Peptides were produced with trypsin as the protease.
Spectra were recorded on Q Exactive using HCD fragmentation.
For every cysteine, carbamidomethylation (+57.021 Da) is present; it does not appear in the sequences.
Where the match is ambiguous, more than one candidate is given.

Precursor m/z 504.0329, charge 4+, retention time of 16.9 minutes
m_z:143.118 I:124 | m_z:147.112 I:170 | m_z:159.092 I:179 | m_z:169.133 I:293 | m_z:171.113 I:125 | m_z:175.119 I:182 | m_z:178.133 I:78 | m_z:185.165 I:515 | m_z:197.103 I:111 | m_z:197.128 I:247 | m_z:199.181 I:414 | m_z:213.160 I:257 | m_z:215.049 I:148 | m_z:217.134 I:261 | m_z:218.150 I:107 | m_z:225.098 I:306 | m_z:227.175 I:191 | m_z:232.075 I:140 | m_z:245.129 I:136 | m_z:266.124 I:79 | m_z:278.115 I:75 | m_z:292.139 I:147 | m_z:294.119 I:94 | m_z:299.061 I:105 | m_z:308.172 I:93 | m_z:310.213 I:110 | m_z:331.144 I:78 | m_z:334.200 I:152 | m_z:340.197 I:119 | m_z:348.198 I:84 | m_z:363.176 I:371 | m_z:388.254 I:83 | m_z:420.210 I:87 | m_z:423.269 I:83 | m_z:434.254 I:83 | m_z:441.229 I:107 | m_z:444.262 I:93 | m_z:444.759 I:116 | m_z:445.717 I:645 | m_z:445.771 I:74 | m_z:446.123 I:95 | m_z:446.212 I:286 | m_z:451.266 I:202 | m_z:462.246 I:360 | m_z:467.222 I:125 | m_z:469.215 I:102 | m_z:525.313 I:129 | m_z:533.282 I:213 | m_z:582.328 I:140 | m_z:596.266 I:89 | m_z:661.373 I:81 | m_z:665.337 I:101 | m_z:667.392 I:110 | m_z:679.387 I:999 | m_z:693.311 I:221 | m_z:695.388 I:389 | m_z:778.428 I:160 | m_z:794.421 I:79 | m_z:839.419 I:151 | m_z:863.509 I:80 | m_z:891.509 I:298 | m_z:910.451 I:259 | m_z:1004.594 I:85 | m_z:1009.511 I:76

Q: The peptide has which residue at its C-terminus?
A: Lysine, K.

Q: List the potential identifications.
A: LLSHPFPVIVACPGHAVAK (prob. 0.99)

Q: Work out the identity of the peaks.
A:
y1	147.112
y2	218.150
y4	388.254
y5	525.313
y6	582.328
y7	679.387
y7^2+	340.197
y8	839.419
y8^2+	420.210
y9	910.451
y10	1009.511
b2	227.175
b4	451.266
b6	695.388
b6^2+	348.198
b8	891.509
b9	1004.594
b4-H2O^2+	217.134
a2	199.181
a4	423.269
a6	667.392
a8	863.509
GHA internal	266.124
PGH internal	292.139
HAV internal	308.172
PVI internal	310.213
VAC internal	331.144
PGHA internal	363.176
PGHAV internal	462.246
SHPF internal	469.215
PGHAVA internal	533.282

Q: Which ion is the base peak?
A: m/z: 679.387 | Ion: y7 | Description: the last 7 residues (PGHAVAK), charge 1+

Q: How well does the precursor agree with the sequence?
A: Theoretical m/z 504.0330; mass error -0.2 ppm.